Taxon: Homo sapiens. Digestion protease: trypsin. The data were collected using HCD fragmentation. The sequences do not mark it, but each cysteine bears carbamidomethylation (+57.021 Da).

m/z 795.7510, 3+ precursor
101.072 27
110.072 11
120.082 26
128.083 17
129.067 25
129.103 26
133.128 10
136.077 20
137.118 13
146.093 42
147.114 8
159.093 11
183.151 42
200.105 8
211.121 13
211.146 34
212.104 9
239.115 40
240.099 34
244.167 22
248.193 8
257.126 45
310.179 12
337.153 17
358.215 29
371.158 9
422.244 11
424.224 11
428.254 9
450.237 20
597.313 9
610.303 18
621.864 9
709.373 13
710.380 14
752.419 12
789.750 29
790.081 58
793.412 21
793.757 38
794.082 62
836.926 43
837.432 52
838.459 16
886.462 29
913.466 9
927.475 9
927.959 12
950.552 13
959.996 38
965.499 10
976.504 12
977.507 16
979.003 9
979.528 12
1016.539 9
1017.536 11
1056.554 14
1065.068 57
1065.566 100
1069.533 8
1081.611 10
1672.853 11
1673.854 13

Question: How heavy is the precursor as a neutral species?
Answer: 2384.231 Da, where the mass equals 3 times (m/z − 1.00728).

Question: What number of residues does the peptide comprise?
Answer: Residue count: 20.

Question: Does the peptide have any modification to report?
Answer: No modification to report.

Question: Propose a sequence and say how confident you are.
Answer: QQPLFVSGGDDYKIKVWNYK
Certainty: confident, 99%

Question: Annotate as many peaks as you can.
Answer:
- a1, 101.072
- imm(F), 120.082
- y1-H2O, 129.103
- imm(Y), 136.077
- y1, 147.114
- imm(W), 159.093
- int(PL-CO), 183.151
- int(PL), 211.146
- b2-H2O, 239.115
- b2-NH3, 240.099
- b2, 257.126
- y2, 310.179
- b3-NH3, 337.153
- int(PLF), 358.215
- y3, 424.224
- b4-NH3, 450.237
- b5-NH3, 597.313
- y4, 610.303
- y5, 709.373
- y18^3, 710.380
- parent-H2O^3, 789.750
- parent-NH3^3, 790.081
- y13^2, 793.412
- y14^2, 836.926
- y14^2+i, 837.432
- y15^2, 886.462
- y7, 950.552
- y16^2, 959.996
- y17^2, 1016.539
- y18-NH3^2, 1056.554
- y18^2, 1065.068
- y18^2+i, 1065.566
- y14, 1672.853
- y14+i, 1673.854